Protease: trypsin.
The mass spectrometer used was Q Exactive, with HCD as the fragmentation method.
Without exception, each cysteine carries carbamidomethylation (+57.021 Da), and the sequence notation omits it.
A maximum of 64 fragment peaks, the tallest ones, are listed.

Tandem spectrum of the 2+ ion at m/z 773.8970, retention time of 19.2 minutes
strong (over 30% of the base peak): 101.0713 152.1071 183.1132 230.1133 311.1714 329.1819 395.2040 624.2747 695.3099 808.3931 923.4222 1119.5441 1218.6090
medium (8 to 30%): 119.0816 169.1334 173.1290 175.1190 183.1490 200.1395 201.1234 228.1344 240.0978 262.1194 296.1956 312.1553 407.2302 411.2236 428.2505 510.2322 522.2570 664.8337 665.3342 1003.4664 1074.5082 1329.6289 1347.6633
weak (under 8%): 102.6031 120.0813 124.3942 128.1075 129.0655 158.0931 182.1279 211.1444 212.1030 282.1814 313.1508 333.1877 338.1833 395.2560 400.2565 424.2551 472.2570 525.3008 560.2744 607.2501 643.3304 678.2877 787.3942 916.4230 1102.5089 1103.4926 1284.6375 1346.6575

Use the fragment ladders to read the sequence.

The precursor's neutral mass is 1545.779 Da, given m/z 773.8970 and charge 2+.

y series read C-terminus first; origin at water plus a proton (19.018):
y1 175.1190: +156.1012 = R
y2 338.1833: +163.0643 = Y
y3 395.2040: +57.0207 = G
y4 510.2322: +115.0282 = D
y5 624.2747: +114.0425 = N
y6 695.3099: +71.0352 = A
y7 808.3931: +113.0832 = L/I
y8 923.4222: +115.0291 = D
y(n) 1119.5441: +196.1219 = a gap, perhaps P + V
y(n) 1218.6090: +99.0649 = V
From the final y ion to the whole peptide (MH+): 328.18 = a gap, not read here

Stepping through the b ions from the N-terminus, beginning from a proton (1.007):
b2 201.1234: +200.1161 = a gap, perhaps L/I + S, or T + V
b3 329.1819: +128.0585 = Q
b4 428.2505: +99.0686 = V

From these steps alone: <gap 200.1161>QV<gap 196.1219>DLANDGYR. I and L are not distinguished.

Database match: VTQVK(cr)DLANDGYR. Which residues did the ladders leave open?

200.1161 = VT (calculated 200.116)
196.1219 = K(cr) (calculated 196.121)
Whole peptide: calculated 1545.779 Da, measured 1545.779.

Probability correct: 99%
Peak assignments:
- 101.0713: Q immonium
- 158.0931: y1-NH3
- 173.1290: a2
- 175.1190: y1
- 183.1132: b2-H2O
- 200.1395: internal QV-CO
- 201.1234: b2
- 212.1030: internal TQ-H2O
- 228.1344: internal QV
- 230.1133: internal TQ
- 296.1956: internal VK(cr)
- 311.1714: b3-H2O
- 312.1553: b3-NH3
- 329.1819: b3
- 338.1833: y2
- 395.2040: y3
- 400.2565: a4
- 411.2236: b4-NH3
- 424.2551: internal QVK(cr)
- 428.2505: b4
- 510.2322: y4
- 525.3008: internal TQVK(cr)
- 560.2744: y9^2+
- 607.2501: y5-NH3
- 624.2747: y5
- 664.8337: y11-H2O^2+
- 665.3342: y11-H2O^2+ 13C
- 678.2877: y6-NH3
- 695.3099: y6
- 808.3931: y7
- 923.4222: y8
- 1102.5089: y9-NH3
- 1119.5441: y9
- 1218.6090: y10